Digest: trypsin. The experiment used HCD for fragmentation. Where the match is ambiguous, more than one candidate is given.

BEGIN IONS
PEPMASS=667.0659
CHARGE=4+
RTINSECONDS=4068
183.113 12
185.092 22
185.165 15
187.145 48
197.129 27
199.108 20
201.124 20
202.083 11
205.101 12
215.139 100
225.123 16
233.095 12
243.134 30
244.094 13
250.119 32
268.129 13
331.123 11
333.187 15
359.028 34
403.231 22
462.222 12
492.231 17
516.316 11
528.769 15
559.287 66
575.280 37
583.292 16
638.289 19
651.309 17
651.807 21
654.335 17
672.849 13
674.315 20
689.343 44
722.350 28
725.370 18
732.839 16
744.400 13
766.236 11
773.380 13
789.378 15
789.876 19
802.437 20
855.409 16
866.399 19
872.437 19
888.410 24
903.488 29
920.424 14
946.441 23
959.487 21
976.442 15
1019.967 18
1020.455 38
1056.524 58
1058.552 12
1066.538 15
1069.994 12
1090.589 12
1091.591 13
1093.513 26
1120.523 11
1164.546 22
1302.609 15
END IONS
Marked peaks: 403.231 y3+ +VER, 575.280 y5+ +GD, 722.350 y6+ +F, 946.441 y8+ +SH, 1093.513 y9+ +F, 1164.546 y10+ +A, 651.309 y11++ +H, 732.839 y12++ +Y, 789.378 y13++ +L, 976.442 y16++ +NEM, 1019.967 y17++ +S, 243.134 b2+ +EL, 225.123 b2-H2O+, 215.139 a2+, 651.807 y11++ 13C, 789.876 y13++ 13C
Leading candidate: ELSPTVSNEMLYHAFSHFGDVER
Match confidence: 0.99
Chemical formula: C118H173N31O38S | Theoretical neutral mass: 2664.2279 Da | Mass error: +2.5 ppm | Cleavages seen: 12 of 22 | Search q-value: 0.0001 | Observed mass: 2664.234 Da | Order not fixed by the main ion series: E1-L2, S3-V6, N8-M10, S16-H17, G19-D20, V21-R23